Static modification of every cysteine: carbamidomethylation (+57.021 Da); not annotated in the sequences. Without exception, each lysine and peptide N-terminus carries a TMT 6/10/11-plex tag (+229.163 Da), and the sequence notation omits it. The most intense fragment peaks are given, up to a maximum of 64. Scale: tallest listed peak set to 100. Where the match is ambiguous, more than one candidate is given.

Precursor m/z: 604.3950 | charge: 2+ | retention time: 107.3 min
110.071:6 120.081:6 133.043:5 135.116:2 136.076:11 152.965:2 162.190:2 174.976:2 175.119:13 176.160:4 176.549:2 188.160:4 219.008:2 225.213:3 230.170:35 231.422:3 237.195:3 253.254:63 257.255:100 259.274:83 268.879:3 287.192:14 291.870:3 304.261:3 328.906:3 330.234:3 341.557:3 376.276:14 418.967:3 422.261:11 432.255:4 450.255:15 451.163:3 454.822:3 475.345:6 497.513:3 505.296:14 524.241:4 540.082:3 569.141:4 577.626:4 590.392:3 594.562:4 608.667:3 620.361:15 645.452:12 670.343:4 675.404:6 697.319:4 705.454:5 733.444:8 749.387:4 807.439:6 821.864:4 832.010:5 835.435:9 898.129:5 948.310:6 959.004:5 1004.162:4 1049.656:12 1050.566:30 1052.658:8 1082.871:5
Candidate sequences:
1. GYIGIVK (prob. 0.98)
Modified residues: only the fixed ones
Chemical formula: C52[13C]8H100N10[15N]2O13
Precursor mass error: +1.0 ppm
Bonds covered: 6 of 6
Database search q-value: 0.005
Annotated peaks: imm Y = 136.076, tag ion = 230.170, b1 = 287.192, y1 = 376.276, a2 = 422.261, b2 = 450.255, y2 = 475.345, b4 = 620.361, y4 = 645.452, a5 = 705.454, b5 = 733.444

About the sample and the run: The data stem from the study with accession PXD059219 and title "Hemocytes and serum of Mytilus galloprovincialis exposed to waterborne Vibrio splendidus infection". Source organism: Mytilus galloprovincialis. Experimental condition: run type: fraction series; material: hemocytes; tmt mix: 5 control and 5 Vibrio splendidus infected pools; fraction: high pH fraction 7. Digest: trypsin. Mass spectrometer used: LTQ Orbitrap Elite.